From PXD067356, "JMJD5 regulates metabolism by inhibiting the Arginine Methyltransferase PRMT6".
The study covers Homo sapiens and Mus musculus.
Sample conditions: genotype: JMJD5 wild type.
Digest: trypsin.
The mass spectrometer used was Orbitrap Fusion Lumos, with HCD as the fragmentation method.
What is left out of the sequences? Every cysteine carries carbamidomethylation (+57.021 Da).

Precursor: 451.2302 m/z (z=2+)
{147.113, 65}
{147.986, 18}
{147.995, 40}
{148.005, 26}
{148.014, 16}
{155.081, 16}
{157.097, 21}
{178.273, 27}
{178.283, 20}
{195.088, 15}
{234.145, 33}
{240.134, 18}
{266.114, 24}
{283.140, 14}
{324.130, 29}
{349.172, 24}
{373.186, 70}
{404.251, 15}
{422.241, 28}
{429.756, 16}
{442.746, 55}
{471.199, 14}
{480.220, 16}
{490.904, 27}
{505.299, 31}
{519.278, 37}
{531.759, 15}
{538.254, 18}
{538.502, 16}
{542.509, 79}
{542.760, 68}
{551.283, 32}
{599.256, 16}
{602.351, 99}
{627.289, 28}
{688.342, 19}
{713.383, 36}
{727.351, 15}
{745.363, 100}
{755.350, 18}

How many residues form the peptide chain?
8 residues in total.

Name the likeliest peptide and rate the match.
* GVGHEFQK 99%

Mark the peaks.
147.113 = y1 +K, 422.241 = y3 +FQ, 551.283 = y4 +E, 688.342 = y5 +H, 745.363 = y6 +G, 373.186 = y6++, 157.097 = b2 +GV, 480.220 = b5 +GHE, 627.289 = b6 +F, 755.350 = b7 +Q, 727.351 = y6-H2O, 324.130 = internal GHE, 471.199 = internal GHEF

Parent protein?
Ral GTPase-activating protein subunit alpha-1 (RALGAPA1, Q6GYQ0, Homo sapiens), residues 702 to 709; the same sequence is also encoded elsewhere (other genes: 1).